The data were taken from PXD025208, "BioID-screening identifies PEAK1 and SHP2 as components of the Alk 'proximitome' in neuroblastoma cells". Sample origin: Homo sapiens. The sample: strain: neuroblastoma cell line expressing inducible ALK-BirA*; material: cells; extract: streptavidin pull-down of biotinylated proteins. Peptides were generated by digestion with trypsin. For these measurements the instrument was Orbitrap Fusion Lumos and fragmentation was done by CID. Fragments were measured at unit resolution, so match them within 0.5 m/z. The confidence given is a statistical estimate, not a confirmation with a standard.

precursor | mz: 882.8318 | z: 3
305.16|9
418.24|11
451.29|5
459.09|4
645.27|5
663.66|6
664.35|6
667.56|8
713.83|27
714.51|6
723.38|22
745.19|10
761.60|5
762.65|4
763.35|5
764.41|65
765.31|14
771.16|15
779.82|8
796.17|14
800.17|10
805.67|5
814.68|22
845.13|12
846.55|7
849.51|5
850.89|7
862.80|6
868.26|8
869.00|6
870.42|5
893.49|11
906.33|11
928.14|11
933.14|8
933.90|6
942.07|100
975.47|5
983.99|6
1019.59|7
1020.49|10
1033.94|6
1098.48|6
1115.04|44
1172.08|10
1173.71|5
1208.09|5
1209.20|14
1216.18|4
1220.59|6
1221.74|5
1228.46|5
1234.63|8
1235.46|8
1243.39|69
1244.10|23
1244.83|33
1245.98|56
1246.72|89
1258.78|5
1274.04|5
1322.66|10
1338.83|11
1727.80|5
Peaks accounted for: {"451.29": "y1", "667.56": "y3", "764.41": "y4", "893.49": "y5", "713.83": "y7++", "771.16": "y8++", "814.68": "y9++", "928.14": "y11++", "1115.04": "y15++", "418.24": "b1", "906.33": "b6", "1019.59": "b7", "1220.59": "b9", "942.07": "b12++", "1098.48": "b15++", "645.27": "b4-H2O", "933.14": "b12-H2O++", "765.31": "y4 isotope", "1221.74": "b9 isotope"}
Sequences that fit:
  [TMTpro]-IGSTENISNTK[TMTpro]EPSEK[TMTpro] (0.99)
Formula: C95[13C]21H195N23[15N]6O39
Precursor mass error: +1.6 ppm
Share of listed intensity explained: 40%
Bond coverage: 10 of 15
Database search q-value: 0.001
Protein's organism: Homo sapiens
Order not shown by the fragments: G2-E5, T10-K11, S14-E15